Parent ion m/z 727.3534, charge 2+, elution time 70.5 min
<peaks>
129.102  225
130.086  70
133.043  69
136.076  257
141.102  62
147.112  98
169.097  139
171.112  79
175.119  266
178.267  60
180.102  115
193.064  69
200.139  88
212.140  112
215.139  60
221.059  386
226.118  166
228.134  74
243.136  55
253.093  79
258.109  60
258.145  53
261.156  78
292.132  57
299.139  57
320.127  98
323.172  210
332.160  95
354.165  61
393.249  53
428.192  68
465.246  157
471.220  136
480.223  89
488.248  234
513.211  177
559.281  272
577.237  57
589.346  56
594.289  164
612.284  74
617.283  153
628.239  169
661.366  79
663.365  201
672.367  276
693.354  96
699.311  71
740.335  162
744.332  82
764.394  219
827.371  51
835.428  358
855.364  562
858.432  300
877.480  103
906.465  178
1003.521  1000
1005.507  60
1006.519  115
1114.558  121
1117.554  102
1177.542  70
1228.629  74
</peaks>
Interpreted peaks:
m/z 147.112: y1
m/z 261.156: y2
m/z 465.246: y4
m/z 594.289: y5
m/z 693.354: y6
m/z 764.394: y7
m/z 877.480: y8
m/z 1006.519: y9
m/z 221.059: b2
m/z 320.127: b3
m/z 129.102: y1-H2O
m/z 130.086: y1-NH3
m/z 1117.554: y10-NH3
m/z 559.281: y10-NH3^2
m/z 193.064: a2
m/z 292.132: a3
Best match: M(diox)GVQEIAVEGFNK (85%)
Chemical formula: C62H100N16O22S; Precursor error: +0.3 ppm; Backbone bonds with an ion: 10 of 12; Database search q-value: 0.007; From protein: Cytosol aminopeptidase (g.23098, A0A1B6G7K8); Residues: 130-142; Observed mass: 1452.692 Da; Stretches of unproven order: M1-G2, G10-F11

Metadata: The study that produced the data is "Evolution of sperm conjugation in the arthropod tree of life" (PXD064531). Conditions of this sample: organism: Cuerna striata; material: spermatostyles (pooled from several males); extract: SDS-PAGE gel slice, in-gel tryptic digest; fraction: gel slice 3. The peptides result from digestion with trypsin. Mass spectrometer: Orbitrap Fusion Lumos.